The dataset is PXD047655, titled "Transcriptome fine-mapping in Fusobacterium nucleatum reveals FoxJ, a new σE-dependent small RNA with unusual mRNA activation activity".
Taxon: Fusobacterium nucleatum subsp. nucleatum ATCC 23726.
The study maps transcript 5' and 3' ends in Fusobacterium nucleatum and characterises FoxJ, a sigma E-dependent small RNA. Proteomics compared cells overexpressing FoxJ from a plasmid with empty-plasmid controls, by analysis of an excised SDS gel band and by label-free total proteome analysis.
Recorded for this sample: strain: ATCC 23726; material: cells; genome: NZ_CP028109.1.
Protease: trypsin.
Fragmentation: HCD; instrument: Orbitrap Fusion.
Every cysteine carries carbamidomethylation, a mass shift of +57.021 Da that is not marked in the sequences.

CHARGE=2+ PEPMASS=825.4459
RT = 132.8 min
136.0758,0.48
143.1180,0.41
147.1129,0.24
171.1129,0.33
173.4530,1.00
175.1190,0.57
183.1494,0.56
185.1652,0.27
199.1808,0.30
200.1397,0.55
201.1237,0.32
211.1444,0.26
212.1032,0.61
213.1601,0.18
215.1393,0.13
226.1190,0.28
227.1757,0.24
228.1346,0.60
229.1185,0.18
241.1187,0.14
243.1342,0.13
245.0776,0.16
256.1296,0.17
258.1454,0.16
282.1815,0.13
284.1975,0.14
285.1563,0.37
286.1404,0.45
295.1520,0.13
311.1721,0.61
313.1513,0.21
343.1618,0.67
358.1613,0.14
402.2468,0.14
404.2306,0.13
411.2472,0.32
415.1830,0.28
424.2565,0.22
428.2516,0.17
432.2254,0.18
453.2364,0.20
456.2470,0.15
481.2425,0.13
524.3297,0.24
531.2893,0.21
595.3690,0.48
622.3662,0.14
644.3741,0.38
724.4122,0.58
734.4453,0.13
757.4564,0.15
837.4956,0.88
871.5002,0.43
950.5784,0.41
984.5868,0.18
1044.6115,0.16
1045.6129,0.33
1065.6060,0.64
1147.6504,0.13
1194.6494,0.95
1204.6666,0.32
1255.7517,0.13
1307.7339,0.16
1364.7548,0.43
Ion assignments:
175.12 y(1)
228.13 internal GIG
258.15 a(3)
284.20 internal IGI
286.14 b(3)
295.15 y(2)-NH3
343.16 b(4)
358.16 internal IED
411.25 y(3)
415.18 internal GIED
428.25 a(5)
456.25 b(5)
524.33 y(4)
595.37 y(5)
724.41 y(6)
837.50 y(7)
950.58 y(8)
1065.61 y(9)
1194.65 y(10)
1307.73 y(11)
1364.75 y(12)
Shortlist:
1) N(+0.98)GIGIEDILEAIVHR | highly likely, 95%
Chemical formula: C72H120N20O24 | Calculated mass: 1648.8784 Da | Mass error: -0.7 ppm | Cleavages seen: 11 of 14 | Taxon: Fusobacterium nucleatum | Order taken from the database: N1-I3, V13-H14